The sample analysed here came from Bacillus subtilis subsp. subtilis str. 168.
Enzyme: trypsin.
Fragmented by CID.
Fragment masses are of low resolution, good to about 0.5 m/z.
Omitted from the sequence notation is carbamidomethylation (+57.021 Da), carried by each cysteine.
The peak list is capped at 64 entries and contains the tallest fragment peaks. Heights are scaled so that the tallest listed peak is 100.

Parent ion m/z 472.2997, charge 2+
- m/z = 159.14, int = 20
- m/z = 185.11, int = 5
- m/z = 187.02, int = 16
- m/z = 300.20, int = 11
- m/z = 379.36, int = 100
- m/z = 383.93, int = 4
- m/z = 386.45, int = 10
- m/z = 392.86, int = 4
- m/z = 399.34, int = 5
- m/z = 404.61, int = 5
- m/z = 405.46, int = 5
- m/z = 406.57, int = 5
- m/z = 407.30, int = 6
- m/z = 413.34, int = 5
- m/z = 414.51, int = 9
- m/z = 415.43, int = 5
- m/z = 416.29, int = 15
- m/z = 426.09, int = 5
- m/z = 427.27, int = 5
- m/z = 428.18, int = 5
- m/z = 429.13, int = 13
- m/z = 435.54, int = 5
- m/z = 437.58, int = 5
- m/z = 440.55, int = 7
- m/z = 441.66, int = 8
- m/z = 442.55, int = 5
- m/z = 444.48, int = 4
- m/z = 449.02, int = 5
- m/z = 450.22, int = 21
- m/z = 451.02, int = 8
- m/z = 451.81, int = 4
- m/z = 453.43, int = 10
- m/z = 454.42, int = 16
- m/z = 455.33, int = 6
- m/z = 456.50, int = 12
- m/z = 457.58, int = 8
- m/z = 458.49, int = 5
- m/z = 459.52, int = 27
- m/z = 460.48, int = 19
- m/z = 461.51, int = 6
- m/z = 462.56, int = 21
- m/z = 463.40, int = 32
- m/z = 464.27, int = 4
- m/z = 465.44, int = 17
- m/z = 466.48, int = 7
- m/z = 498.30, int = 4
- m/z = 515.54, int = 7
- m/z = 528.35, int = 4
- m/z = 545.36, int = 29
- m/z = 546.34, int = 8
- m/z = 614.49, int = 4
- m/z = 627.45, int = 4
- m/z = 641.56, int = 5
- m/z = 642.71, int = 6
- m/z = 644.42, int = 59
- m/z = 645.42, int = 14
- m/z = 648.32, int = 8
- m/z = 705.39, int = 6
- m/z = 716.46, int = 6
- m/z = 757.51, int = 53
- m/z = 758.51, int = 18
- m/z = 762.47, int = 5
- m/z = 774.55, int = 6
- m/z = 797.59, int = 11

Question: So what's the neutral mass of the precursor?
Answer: Using (m/z − 1.00728) × 2, the mass is 942.585 Da.

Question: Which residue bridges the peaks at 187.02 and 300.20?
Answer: The distance between the peaks is 113.18, which fits the residue mass of leucine or isoleucine (L/I), 113.08.

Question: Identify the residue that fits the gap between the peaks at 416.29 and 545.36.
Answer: The gap equals 129.07 and corresponds to glutamate (E), which has a residue mass of 129.04.

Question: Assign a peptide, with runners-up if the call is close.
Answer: SVIVERLK
Assignment confidence: 99%
Other contenders: none in contention

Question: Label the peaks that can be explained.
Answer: a2 = 159.14; b2 = 187.02; b3 = 300.20; y6²⁺ = 379.36; y3 = 416.29; p-H2O²⁺ = 463.40; y4 = 545.36; y4 M+1 = 546.34; y5-NH3 = 627.45; y5 = 644.42; y5 M+1 = 645.42; y6 = 757.51; y6 M+1 = 758.51; b7 = 797.59

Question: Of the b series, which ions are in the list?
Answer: b2, b3 and b7.

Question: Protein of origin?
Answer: Chaperonin GroEL (groEL, P28598), residues 460 to 467.

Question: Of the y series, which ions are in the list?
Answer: y3, y4, y5 and y6.

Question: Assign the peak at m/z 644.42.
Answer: The peak at m/z 644.42 is y5: the last 5 residues (VERLK), charge 1+.